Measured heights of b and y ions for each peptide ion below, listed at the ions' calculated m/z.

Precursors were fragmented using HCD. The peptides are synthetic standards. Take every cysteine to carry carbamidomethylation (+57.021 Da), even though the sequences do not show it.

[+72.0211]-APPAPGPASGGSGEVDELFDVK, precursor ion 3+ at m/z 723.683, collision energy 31
{865.430, 1000} = y(7)
{964.499, 683} = y(8)
{147.113, 575} = y(1)
{508.277, 569} = y(4)
{246.181, 447} = y(2)
{338.171, 371} = b(3)
{361.208, 326} = y(3)
{964.965, 252} = y(20)(2+)
{750.403, 234} = y(6)
{241.118, 194} = b(2)
{1150.563, 139} = y(10)
{1237.595, 138} = y(11)
{880.921, 118} = y(18)(2+)
{875.426, 110} = b(10)
{1093.541, 103} = y(9)
{621.361, 85} = y(5)
{731.372, 84} = b(8)
{660.335, 67} = b(7)
{1438.670, 61} = y(14)
{647.812, 58} = y(12)(2+)
{144.066, 52} = b(1)
{1760.834, 46} = y(18)
{916.439, 24} = y(19)(2+)
{1019.479, 12} = b(12)

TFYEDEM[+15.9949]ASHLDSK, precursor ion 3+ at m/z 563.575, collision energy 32
{147.113, 1000} = y(1)
{234.145, 871} = y(2)
{249.123, 498} = b(2)
{349.172, 278} = y(3)
{720.801, 276} = y(12)(2+)
{599.315, 248} = y(5)
{757.384, 233} = y(7)
{574.748, 219} = y(10)(2+)
{686.347, 216} = y(6)
{639.269, 179} = y(11)(2+)
{462.256, 107} = y(4)
{904.419, 98} = y(8)
{517.235, 96} = y(9)(2+)
{452.713, 94} = y(8)(2+)
{1277.531, 94} = y(11)
{1148.489, 86} = y(10)
{412.187, 80} = b(3)
{670.777, 78} = b(11)(2+)
{794.335, 46} = y(13)(2+)
{379.196, 45} = y(7)(2+)
{541.229, 45} = b(4)
{300.161, 32} = y(5)(2+)
{1003.371, 12} = b(8)
{1090.403, 5} = b(9)
{343.677, 4} = y(6)(2+)

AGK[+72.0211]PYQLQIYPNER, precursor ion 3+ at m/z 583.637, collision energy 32
{515.257, 1000} = y(4)
{678.321, 829} = y(5)
{791.405, 790} = y(6)
{329.182, 590} = b(3)
{717.357, 516} = b(6)
{175.119, 451} = y(1)
{919.463, 379} = y(7)
{958.499, 302} = b(8)
{258.132, 271} = y(4)(2+)
{339.664, 249} = y(5)(2+)
{589.298, 226} = b(5)
{359.182, 202} = b(6)(2+)
{129.066, 146} = b(2)
{1032.547, 122} = y(8)
{304.162, 96} = y(2)
{830.441, 90} = b(7)
{723.375, 73} = b(12)(2+)
{415.724, 69} = b(7)(2+)
{1071.583, 65} = b(9)
{426.235, 52} = b(4)
{418.204, 49} = y(3)
{479.753, 28} = b(8)(2+)
{710.865, 20} = y(11)(2+)
{295.153, 19} = b(5)(2+)
{396.206, 17} = y(6)(2+)
{1160.606, 13} = y(9)
{1323.669, 5} = y(10)

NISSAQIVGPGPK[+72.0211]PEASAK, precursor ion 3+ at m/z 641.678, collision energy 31
{147.113, 1000} = y(1)
{605.327, 349} = y(12)(2+)
{527.282, 210} = y(10)(2+)
{228.134, 178} = b(2)
{218.150, 151} = y(2)
{602.314, 149} = y(6)
{1110.579, 141} = y(11)
{601.294, 131} = b(6)
{450.245, 108} = y(8)(2+)
{714.378, 101} = b(7)
{555.793, 96} = y(11)(2+)
{899.483, 88} = y(8)
{315.166, 65} = b(3)
{956.505, 56} = y(9)
{478.756, 47} = y(9)(2+)
{661.359, 43} = b(13)(2+)
{376.219, 32} = y(4)
{305.182, 27} = y(3)
{1209.647, 25} = y(12)
{473.235, 24} = b(5)
{802.430, 16} = y(7)
{505.262, 7} = y(5)